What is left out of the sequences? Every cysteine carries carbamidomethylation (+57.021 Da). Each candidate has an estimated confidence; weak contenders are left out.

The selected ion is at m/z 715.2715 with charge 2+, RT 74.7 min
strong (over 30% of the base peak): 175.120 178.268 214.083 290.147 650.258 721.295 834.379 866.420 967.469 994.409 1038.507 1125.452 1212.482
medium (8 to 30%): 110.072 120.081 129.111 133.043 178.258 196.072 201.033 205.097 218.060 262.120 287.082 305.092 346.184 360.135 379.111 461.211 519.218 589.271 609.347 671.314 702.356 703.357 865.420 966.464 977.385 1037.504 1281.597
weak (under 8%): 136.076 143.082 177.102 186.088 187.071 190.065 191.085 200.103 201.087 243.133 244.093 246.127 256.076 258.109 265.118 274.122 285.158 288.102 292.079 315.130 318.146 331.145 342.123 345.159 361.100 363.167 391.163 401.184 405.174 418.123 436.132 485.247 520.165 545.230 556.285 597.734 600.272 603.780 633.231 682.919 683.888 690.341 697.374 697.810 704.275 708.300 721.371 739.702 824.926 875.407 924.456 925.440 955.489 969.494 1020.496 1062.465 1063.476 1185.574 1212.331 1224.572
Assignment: GCSMCLAMNDDR
Probability correct: 99%
Formula: C52H88N18O21S4
Calculated monoisotopic mass: 1428.5254 Da
Cleavages seen: 10 of 11
Source protein: 3-isopropylmalate dehydratase large subunit (leuC, Q2K376)
Position in protein: 409-420
Protein's organism: Rhizobium etli
Ion assignments: 133.043 [imm C(cam)], 175.120 [y1], 190.065 [a2], 218.060 [b2], 246.127 [internal CL-CO], 274.122 [internal CL], 287.082 [b3-H2O], 290.147 [y2], 292.079 [internal MC], 305.092 [b3], 345.159 [internal CLA], 361.100 [internal CSM-H2O], 379.111 [internal CSM], 405.174 [y3], 418.123 [b4-H2O], 436.132 [b4], 519.218 [y4], 597.734 [y10-H2O++], 633.231 [y5-NH3], 650.258 [y5], 704.275 [y6-NH3], 721.295 [y6], 834.379 [y7], 977.385 [y8-NH3], 994.409 [y8], 1125.452 [y9], 1212.482 [y10]

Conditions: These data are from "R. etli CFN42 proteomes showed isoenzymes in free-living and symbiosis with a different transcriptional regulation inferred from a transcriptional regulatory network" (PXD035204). Organism(s): Rhizobium etli CFN 42. Experimental condition: strain: CFN42; material: free-living cells; setting: free-living culture; time: 6 h growth; medium: minimal medium with ammonium chloride and succinate. Digest: trypsin. The fragmentation method was HCD, and the measurements were made on LTQ.